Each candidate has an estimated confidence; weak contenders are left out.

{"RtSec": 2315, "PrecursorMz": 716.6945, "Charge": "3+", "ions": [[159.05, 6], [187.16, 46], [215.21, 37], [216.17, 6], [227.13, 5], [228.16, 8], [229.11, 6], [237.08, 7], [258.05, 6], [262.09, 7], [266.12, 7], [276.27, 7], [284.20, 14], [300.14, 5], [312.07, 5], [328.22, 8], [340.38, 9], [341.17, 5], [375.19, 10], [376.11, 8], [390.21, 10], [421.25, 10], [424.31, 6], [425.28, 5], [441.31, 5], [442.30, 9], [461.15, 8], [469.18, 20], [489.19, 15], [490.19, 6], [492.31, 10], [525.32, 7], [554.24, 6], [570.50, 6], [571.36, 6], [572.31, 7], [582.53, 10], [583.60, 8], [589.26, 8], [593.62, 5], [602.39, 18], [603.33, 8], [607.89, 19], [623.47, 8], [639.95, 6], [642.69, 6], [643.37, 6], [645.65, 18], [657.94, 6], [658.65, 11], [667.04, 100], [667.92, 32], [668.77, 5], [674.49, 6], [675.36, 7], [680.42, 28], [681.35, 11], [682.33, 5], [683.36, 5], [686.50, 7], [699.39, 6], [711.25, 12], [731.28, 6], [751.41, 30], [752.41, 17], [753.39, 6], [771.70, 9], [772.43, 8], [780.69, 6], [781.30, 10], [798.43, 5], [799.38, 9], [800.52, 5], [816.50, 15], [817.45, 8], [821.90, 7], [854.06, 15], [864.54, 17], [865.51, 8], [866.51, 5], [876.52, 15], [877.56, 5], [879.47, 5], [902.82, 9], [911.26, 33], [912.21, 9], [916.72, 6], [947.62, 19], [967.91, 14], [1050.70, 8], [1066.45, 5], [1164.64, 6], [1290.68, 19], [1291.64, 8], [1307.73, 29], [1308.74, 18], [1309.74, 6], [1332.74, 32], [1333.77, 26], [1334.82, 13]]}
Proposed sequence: TLLNM[Oxidation]QVPAGNELAGMAHHK - almost certain
Mods: oxidation on M5 | Monoisotopic mass: 2147.0616 Da | Matched intensity: 50% | Bond coverage: 14 of 19 | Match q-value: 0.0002 | Neutral mass: 2147.062 Da
Annotation: 667.04 -> y13++, 187.16 -> a2, 215.21 -> b2, 911.26 -> y17++, 1332.74 -> y13, 751.41 -> y7, 680.42 -> y6, 1333.77 -> y13 M+1, 607.89 -> y17+++, 645.65 -> y18+++, 864.54 -> y8, 752.41 -> y7 M+1, 816.50 -> b7, 854.06 -> y16++, 284.20 -> y2, 967.91 -> y18++, 681.35 -> y6 M+1, 421.25 -> y3, 492.31 -> y4, 442.30 -> b4, 799.38 -> b7-NH3, 328.22 -> b3, 589.26 -> b5, 817.45 -> b7 M+1, 865.51 -> y8 M+1, 623.47 -> y5, 572.31 -> b5-NH3, 1164.64 -> y11, 780.69 -> y15++, 571.36 -> b5-H2O, 424.31 -> b4-H2O, 554.24 -> y10++, 800.52 -> b7-NH3 M+1

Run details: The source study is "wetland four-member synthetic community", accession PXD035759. Enzymatic digestion was performed using trypsin. Data were collected with HCD fragmentation on LTQ Orbitrap Elite. MS2 resolution: low (0.5 m/z tolerance).